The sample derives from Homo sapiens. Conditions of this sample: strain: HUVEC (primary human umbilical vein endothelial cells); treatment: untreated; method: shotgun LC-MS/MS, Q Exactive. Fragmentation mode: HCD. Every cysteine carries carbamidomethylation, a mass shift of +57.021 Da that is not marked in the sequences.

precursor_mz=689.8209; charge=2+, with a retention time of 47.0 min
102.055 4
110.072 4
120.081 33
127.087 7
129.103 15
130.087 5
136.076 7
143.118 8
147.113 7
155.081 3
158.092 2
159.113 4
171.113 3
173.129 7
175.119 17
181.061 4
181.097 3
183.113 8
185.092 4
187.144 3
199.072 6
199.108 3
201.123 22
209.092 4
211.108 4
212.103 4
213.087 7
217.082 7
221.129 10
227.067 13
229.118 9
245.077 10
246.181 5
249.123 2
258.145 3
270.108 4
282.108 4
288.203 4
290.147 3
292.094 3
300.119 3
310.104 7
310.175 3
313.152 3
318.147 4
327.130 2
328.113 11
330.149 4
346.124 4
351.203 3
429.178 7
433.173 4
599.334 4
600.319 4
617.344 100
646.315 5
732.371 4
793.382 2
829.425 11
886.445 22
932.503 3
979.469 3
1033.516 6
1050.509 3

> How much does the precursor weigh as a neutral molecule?
From (m/z − 1.00728) × 2 we get 1377.627 Da.

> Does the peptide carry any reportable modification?
The answer is no.

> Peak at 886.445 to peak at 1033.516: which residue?
The step is 147.071; phenylalanine (F) has residue mass 147.068 and matches it.

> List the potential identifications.
1) EDTFGPDPTMIR (99%)

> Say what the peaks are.
102.06  a1
120.08  Imm-F
127.09  GP-28 internal
155.08  GP internal
158.09  y1-17
171.11  PT-28 internal
175.12  y1
181.10  PT-18 internal
185.09  PD-28 internal
199.11  PT internal
213.09  PD internal
217.08  a2
221.13  TF-28 internal
227.07  b2-18
245.08  b2
249.12  TF internal
270.11  GPD internal
288.20  y2
328.11  b3-18
330.15  PTM internal
346.12  b3
599.33  y5-18
600.32  y5-17
617.34  y5
732.37  y6
829.43  y7
886.45  y8
1033.52  y9